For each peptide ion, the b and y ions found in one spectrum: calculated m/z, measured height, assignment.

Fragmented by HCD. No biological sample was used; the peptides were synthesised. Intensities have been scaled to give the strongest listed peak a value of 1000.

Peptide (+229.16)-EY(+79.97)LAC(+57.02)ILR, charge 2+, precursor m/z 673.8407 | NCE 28
-----
1172.56 | 450 <b7>
1059.48 | 400 <b6>
988.47 | 120 <y7>
946.39 | 310 <b5>
786.36 | 260 <b4>
745.44 | 60 <y6>
715.33 | 140 <b3>
632.35 | 70 <y5>
602.24 | 80 <b2>
561.32 | 170 <y4>
401.29 | 240 <y3>
359.21 | 200 <b1>
288.20 | 270 <y2>
175.12 | 1000 <y1>
-----

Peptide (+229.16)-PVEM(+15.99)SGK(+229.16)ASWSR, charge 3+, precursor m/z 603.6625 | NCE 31
-----
817.93 | 795 <b11++>
774.42 | 372 <b10++>
741.88 | 154 <y11++>
702.37 | 90 <b4>
692.35 | 179 <y10++>
681.38 | 667 <b9++>
637.86 | 436 <b8++>
627.83 | 526 <y9++>
602.34 | 346 <b7++>
555.33 | 731 <b3>
554.31 | 590 <y8++>
535.26 | 103 <y4>
510.79 | 680 <y7++>
482.28 | 64 <y6++>
448.23 | 128 <y3>
426.29 | 333 <b2>
262.15 | 103 <y2>
175.12 | 1000 <y1>
-----

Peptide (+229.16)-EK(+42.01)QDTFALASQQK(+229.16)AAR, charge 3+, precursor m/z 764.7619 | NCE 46
-----
1419.83 | 70 <y11>
1272.76 | 120 <y10>
1204.64 | 60 <b8>
1201.72 | 150 <y9>
1091.56 | 230 <b7>
1088.64 | 200 <y8>
1059.58 | 30 <b15++>
1020.52 | 250 <b6>
1017.60 | 150 <y7>
873.45 | 520 <b5>
802.51 | 50 <y5>
772.40 | 1000 <b4>
657.38 | 380 <b3>
601.36 | 30 <y9++>
529.32 | 770 <b2>
509.30 | 40 <y7++>
437.23 | 340 <b5++>
386.71 | 80 <b4++>
359.21 | 630 <b1>
329.19 | 80 <b3++>
317.19 | 160 <y3>
265.16 | 80 <b2++>
246.16 | 90 <y2>
175.12 | 530 <y1>
-----

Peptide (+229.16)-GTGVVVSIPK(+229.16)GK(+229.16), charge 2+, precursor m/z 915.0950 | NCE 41
-----
1285.86 | 40 <y8>
1186.79 | 70 <y7>
1087.72 | 140 <y6>
1000.69 | 80 <y5>
942.58 | 100 <b8>
887.61 | 1000 <y4>
829.50 | 410 <b7>
790.56 | 50 <y3>
742.47 | 340 <b6>
643.40 | 550 <b5>
544.33 | 670 <b4>
445.26 | 330 <b3>
433.30 | 210 <y2>
388.24 | 120 <b2>
376.28 | 280 <y1>
287.19 | 120 <b1>
-----

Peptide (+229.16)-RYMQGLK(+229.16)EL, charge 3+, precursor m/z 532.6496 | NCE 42
-----
1210.67 | 80 <y8>
978.54 | 455 <b6>
916.57 | 114 <y6>
865.46 | 295 <b5>
808.43 | 148 <b4>
788.51 | 545 <y5>
731.49 | 193 <y4>
680.38 | 455 <b3>
668.40 | 102 <b7++>
618.40 | 1000 <y3>
549.33 | 114 <b2>
489.77 | 227 <b6++>
433.23 | 568 <b5++>
404.72 | 295 <b4++>
386.27 | 545 <b1>
340.69 | 250 <b3++>
275.17 | 170 <b2++>
193.64 | 477 <b1++>
132.10 | 568 <y1>
-----

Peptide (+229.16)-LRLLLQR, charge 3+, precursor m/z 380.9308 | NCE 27
-----
838.61 | 30 <b5>
642.43 | 220 <y5>
529.35 | 340 <y4>
483.84 | 860 <b6++>
419.81 | 790 <b5++>
416.26 | 1000 <y3>
399.77 | 60 <y6++>
363.27 | 330 <b4++>
343.25 | 130 <b1>
321.72 | 20 <y5++>
306.72 | 90 <b3++>
303.18 | 390 <y2>
265.18 | 30 <y4++>
250.18 | 660 <b2++>
208.63 | 80 <y3++>
175.12 | 610 <y1>
-----

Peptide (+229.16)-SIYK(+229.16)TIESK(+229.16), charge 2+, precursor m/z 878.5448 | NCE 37
-----
1439.89 | 80 <y8>
1380.81 | 140 <b8>
1326.80 | 320 <y7>
1293.78 | 500 <b7>
1164.74 | 290 <b6>
1163.74 | 360 <y6>
1051.66 | 400 <b5>
950.61 | 550 <b4>
806.48 | 780 <y5>
720.45 | 400 <y8++>
705.43 | 480 <y4>
663.91 | 340 <y7++>
647.39 | 220 <b7++>
593.35 | 500 <b3>
592.35 | 640 <y3>
582.87 | 150 <b6++>
582.37 | 170 <y6++>
526.33 | 130 <b5++>
463.31 | 1000 <y2>
430.29 | 570 <b2>
376.28 | 590 <y1>
317.20 | 860 <b1>
-----

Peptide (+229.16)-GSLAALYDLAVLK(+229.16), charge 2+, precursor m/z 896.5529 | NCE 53
-----
1020.56 | 110 <b8>
905.53 | 20 <b7>
742.47 | 130 <b6>
659.47 | 20 <y4>
629.38 | 540 <b5>
588.43 | 30 <y3>
558.34 | 1000 <b4>
489.36 | 110 <y2>
487.31 | 820 <b3>
376.28 | 240 <y1>
374.22 | 1000 <b2>
287.19 | 390 <b1>
-----

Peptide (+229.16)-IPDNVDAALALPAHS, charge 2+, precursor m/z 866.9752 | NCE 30
-----
1490.84 | 30 <b13>
1390.70 | 60 <y14>
1322.75 | 260 <b11>
1209.67 | 210 <b10>
1178.62 | 20 <y12>
1138.63 | 90 <b9>
1025.55 | 140 <b8>
954.51 | 40 <b7>
883.47 | 110 <b6>
814.45 | 70 <b14++>
768.45 | 40 <b5>
708.40 | 20 <y7>
669.38 | 20 <b4>
595.32 | 50 <y6>
555.33 | 140 <b3>
524.28 | 140 <y5>
411.20 | 1000 <y4>
343.25 | 470 <b1>
314.15 | 50 <y3>
243.11 | 460 <y2>
-----